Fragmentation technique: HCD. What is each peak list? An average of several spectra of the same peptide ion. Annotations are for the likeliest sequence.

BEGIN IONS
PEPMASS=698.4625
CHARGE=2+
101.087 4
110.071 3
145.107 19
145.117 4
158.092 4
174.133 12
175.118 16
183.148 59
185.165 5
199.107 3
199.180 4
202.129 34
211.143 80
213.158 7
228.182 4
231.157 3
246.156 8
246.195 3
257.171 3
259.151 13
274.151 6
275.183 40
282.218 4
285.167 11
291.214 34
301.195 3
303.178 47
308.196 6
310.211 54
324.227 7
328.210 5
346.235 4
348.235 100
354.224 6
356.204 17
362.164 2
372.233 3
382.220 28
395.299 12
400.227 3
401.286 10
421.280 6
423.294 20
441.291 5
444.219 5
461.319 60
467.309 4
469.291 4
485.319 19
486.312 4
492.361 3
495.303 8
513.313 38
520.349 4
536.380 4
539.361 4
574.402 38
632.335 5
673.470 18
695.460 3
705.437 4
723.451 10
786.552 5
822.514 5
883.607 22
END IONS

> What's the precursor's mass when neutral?
Result 1394.910 Da; calc: (m/z − 1.00728) × 2.

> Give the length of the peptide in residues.
Number of residues: 11.

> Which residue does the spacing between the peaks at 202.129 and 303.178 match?
The gap comes to 101.049. The residue that fits is threonine (T), residue mass 101.048.

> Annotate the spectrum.
145.107,cleaved tag
174.133,a1
183.148,int. PL-CO
185.165,int. LV-CO
199.107,int. TP
202.129,b1
211.143,int. PL
213.158,int. LV
275.183,a2
285.167,b2-H2O
291.214,y1
303.178,b2
308.196,int. PLP
310.211,int. PLV
324.227,int. LPL
348.235,y2
372.233,a3
382.220,b3-H2O
400.227,b3
421.280,int. PLPL
423.294,int. LPLV
461.319,y3
485.319,a4
495.303,b4-H2O
513.313,b4
520.349,int. PLPLV
536.380,int. PLVLL
574.402,y4
673.470,y5
695.460,a6
705.437,b6-H2O
723.451,b6
786.552,y6
822.514,b7
883.607,y7

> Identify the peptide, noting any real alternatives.
(itraq4)-GTPLPLVLLGK(itraq4)
Chance of being right: 0.99
Other possibilities: nothing close